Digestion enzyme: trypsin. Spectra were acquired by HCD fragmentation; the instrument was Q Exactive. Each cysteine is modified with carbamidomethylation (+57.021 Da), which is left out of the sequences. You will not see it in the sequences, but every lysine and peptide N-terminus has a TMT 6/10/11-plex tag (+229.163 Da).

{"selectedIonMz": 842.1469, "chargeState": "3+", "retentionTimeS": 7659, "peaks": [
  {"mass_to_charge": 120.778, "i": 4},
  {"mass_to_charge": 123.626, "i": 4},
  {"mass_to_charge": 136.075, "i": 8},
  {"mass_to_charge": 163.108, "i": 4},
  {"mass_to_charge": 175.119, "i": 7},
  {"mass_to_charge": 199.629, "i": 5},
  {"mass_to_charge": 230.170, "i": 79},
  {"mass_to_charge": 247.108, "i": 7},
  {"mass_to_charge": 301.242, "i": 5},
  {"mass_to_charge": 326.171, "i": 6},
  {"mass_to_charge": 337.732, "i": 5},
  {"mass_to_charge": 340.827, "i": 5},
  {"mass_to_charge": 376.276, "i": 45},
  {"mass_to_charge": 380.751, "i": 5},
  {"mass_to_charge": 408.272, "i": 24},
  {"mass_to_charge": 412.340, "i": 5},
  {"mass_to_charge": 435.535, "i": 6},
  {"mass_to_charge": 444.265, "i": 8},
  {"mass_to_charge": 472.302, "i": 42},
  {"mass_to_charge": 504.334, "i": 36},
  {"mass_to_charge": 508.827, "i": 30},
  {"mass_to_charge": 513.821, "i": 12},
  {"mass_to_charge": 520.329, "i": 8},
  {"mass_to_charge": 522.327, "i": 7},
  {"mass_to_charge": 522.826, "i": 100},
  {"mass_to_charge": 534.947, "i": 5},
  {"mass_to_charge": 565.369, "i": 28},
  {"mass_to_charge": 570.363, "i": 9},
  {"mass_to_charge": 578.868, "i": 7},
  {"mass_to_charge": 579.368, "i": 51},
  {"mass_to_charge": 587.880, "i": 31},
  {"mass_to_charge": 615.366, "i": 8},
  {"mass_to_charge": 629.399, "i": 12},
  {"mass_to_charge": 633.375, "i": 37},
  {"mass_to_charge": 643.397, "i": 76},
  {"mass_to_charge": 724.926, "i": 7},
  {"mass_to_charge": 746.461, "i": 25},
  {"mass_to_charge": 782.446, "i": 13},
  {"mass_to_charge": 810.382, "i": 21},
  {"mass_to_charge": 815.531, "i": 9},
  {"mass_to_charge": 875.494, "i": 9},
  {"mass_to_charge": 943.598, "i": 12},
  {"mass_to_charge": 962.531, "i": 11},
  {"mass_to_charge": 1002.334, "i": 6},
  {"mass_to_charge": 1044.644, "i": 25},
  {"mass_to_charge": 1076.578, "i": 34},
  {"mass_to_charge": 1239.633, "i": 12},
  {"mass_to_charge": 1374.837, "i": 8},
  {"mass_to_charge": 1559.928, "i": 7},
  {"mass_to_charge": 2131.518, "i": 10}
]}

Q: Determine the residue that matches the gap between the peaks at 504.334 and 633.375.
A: Here the gap is 129.041, a match for glutamate (E) with its residue mass of 129.043.

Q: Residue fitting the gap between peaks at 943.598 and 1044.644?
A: A residue mass of 101.048, that of threonine (T), matches the observed gap of 101.046.

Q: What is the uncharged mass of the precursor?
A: With 1.00728 as the proton mass, (m/z − 1.00728) × 3 = 2523.419 Da.

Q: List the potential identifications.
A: KVEQTIQYNSELEQK
Conf.: 0.99
Other possibilities: -

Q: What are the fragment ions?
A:
m/z 376.276: y_1
m/z 504.334: y_2
m/z 633.375: y_3
m/z 746.461: y_4
m/z 875.494: y_5
m/z 962.531: y_6
m/z 1076.578: y_7
m/z 1239.633: y_8
m/z 815.531: b_3
m/z 408.272: b_3^2
m/z 943.598: b_4
m/z 472.302: b_4^2
m/z 1044.644: b_5
m/z 522.826: b_5^2
m/z 579.368: b_6^2
m/z 643.397: b_7^2
m/z 724.926: b_8^2
m/z 615.366: y_3-18
m/z 513.821: b_5-18^2
m/z 570.363: b_6-18^2
m/z 136.075: imm. Y
m/z 230.170: cleaved tag